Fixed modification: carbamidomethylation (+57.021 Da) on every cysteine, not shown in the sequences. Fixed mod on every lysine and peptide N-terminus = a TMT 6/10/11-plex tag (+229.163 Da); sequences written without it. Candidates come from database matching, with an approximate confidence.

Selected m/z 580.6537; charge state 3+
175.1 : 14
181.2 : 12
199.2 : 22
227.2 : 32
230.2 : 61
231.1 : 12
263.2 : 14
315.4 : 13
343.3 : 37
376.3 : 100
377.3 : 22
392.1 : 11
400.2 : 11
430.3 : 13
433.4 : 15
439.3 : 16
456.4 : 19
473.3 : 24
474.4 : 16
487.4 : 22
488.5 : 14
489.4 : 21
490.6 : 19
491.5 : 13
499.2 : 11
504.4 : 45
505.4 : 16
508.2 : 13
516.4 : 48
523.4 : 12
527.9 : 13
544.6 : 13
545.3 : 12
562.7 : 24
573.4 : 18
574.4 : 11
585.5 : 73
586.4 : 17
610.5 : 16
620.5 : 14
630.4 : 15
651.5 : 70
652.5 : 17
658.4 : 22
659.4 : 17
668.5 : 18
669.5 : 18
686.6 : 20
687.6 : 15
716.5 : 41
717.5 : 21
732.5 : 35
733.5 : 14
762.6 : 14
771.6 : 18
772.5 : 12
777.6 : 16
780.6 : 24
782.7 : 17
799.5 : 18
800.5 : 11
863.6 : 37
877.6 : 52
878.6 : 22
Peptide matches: {"IIEMM[+15.9949]PEFQK": "weak, 55%", "IIEM[+15.9949]MPEFQK": "weak, 45%"}
The doubt is over which residue is modified.
Protein: Cytosolic 5'-nucleotidase 3A (NT5C3A, Q9H0P0) | Observed mass: 1738.939 Da
Peak annotations (best match): 315.4 (a1); 343.3 (b1); 376.3 (y1); 377.3 (y1+i); 439.3 (y5(2+)); 456.4 (b2); 487.4 (y2-17); 504.4 (y2); 505.4 (y2+i); 585.5 (b3); 586.4 (b3+i); 651.5 (y3); 652.5 (y3+i); 716.5 (b4); 717.5 (b4+i); 780.6 (y4); 863.6 (b5); 877.6 (y5); 878.6 (y5+i)

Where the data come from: Taxonomy: Homo sapiens. Peptides were produced with trypsin as the protease. The mass spectrometer used was Orbitrap Fusion, with HCD as the fragmentation method. Fragment tolerance: 0.5 m/z.